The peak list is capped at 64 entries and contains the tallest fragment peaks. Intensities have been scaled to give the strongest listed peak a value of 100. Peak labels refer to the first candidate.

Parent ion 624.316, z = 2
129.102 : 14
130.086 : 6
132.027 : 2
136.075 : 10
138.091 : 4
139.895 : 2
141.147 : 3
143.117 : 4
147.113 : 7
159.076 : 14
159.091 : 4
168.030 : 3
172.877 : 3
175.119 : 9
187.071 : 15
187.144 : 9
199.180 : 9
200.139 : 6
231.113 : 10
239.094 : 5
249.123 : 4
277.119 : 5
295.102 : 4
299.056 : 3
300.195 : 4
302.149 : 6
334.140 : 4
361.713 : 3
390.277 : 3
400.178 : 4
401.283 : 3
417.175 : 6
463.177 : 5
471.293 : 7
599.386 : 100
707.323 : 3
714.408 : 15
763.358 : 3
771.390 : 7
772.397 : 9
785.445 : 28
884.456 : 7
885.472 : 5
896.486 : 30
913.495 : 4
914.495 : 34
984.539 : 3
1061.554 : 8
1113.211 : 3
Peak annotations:
y5: 599.386
y8: 914.495
y8-H2O: 896.486
y7: 785.445
y6: 714.408
b2: 187.071
a2: 159.076
y1: 175.119
y9: 1061.554
b4: 463.177
y5(2+): 300.195
b3: 334.140
y3: 401.283
Interpretation: DAFT[Formyl]ADPTLLR
Assignment confidence: strong
PTMs: formylation on T4
Share of listed intensity explained: 58%
Bond coverage: 7 of 10
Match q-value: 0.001
Observed mass: 1246.617 Da
Order taken from the database: D1-A2, P7-T8

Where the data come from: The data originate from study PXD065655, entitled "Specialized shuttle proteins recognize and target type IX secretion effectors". Sample origin: Flavobacterium johnsoniae. The proteins underwent trypsin digestion. Instrument | Q Exactive Plus. Multiply charged fragments may be listed at their singly charged m/z, since the data were charge-deconvoluted.